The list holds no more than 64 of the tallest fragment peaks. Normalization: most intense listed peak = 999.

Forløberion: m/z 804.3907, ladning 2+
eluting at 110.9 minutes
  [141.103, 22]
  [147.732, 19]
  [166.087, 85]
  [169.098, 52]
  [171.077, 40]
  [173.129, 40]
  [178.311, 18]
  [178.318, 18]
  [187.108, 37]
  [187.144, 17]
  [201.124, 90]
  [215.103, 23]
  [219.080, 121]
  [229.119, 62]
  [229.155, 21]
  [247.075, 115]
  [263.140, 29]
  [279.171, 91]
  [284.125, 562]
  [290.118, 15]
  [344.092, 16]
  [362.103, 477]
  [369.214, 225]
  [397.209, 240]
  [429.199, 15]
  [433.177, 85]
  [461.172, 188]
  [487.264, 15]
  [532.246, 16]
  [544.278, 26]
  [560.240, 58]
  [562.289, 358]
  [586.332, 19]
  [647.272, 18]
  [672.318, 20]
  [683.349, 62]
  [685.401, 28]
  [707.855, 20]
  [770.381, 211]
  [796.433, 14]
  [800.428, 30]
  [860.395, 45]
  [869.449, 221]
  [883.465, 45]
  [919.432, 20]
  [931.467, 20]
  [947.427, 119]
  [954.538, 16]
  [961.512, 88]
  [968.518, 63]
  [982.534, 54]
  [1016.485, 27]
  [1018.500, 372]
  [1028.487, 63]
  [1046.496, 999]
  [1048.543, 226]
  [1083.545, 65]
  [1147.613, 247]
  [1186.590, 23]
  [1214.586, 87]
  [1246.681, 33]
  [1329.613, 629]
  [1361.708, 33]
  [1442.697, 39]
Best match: DMDVVSGRSVPADIF
Match probability: 0.99
PTMs: none
Precursor error: +0.5 ppm
Explained intensity: 81%
Bond coverage: 11 of 14
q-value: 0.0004
Taxon: Homo sapiens
Measured neutral mass: 1606.767 Da
Order not fixed by the main ion series: D1-M2, G7-R8, P11-A12
Peaks accounted for: {"166.087": "y1 +F", "279.171": "y2 +I", "562.289": "y5 +PAD", "961.512": "y9", "1048.543": "y10 +S", "1147.613": "y11 +V", "1246.681": "y12 +V", "1361.708": "y13 +D", "247.075": "b2 +DM", "362.103": "b3 +D", "461.172": "b4 +V", "560.240": "b5 +V", "647.272": "b6 +S", "860.395": "b8 +GR", "947.427": "b9 +S", "1046.496": "b10 +V", "1214.586": "b12 +PA", "1329.613": "b13 +D", "1442.697": "b14 +I", "544.278": "y5-H2O", "344.092": "b3-H2O", "1028.487": "b10-H2O", "219.080": "a2", "433.177": "a4", "532.246": "a5", "919.432": "a9", "1018.500": "a10", "1186.590": "a12", "141.103": "PA-CO internal", "169.098": "PA internal", "187.108": "VS internal", "201.124": "DI-CO internal", "215.103": "DV internal", "229.119": "DI internal", "284.125": "PAD internal", "397.209": "PADI internal"}

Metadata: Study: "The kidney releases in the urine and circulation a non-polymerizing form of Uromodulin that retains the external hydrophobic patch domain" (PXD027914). Taxon: Homo sapiens. Sample details: method: Orbitrap Fusion Lumos, chymotrypsin digest, EThcD. Cleaved with chymotrypsin. Fragmentation | HCD.